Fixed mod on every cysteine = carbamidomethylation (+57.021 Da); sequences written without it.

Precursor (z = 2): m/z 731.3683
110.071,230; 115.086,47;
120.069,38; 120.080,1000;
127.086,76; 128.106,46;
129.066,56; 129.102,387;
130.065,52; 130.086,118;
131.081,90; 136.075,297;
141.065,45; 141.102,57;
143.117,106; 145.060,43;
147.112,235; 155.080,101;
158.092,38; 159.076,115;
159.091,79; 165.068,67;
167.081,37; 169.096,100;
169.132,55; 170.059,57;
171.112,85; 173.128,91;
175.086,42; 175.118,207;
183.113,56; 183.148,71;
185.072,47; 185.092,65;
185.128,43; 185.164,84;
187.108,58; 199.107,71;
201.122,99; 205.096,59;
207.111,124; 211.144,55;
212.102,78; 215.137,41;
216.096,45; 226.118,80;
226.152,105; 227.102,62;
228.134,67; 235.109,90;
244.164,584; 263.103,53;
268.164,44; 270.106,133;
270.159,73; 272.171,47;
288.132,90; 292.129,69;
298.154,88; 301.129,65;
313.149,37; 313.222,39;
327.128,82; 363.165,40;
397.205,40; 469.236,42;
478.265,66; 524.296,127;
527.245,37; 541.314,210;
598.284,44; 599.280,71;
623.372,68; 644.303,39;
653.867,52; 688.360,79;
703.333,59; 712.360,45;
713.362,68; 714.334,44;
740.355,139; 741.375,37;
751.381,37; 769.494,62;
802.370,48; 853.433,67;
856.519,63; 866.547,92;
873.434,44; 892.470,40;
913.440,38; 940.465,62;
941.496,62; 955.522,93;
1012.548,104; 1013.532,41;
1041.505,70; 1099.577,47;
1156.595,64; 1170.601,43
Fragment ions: 147.112 y1 +K, 244.164 y2 +P, 688.360 y5 +EW(ox)I, 955.522 y8 +PAV, 478.265 y8 2+, 1012.548 y9 +G, 1099.577 y10 +S, 1156.595 y11 +G, 159.076 b2 +AS, 363.165 b4 +FG, 129.102 y1-H2O, 130.086 y1-NH3, 226.152 y2-H2O, 541.314 y4-H2O, 141.065 b2-H2O, 288.132 b3-H2O, 131.081 a2, 226.118 int(GPA), 268.164 int(PAV), 292.129 int(SFG), 313.149 int(SGPA), 397.205 int(PAVE), 599.280 int(PAVEW(ox)), 712.360 int(PAVEW(ox)I), 120.080 imm(F), 159.091 imm(W)
Match: ASFGSGPAVEW(ox)IPK, probability 70%

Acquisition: Sample source (organism): Homo sapiens. The sample: material: integrin adhesion complexes from keratinocytes; time: 72 h culture; extract: DTBP-crosslinked integrin adhesion complex isolation, in-gel trypsin digestion. The digest was prepared with trypsin. Instrument: Q Exactive HF.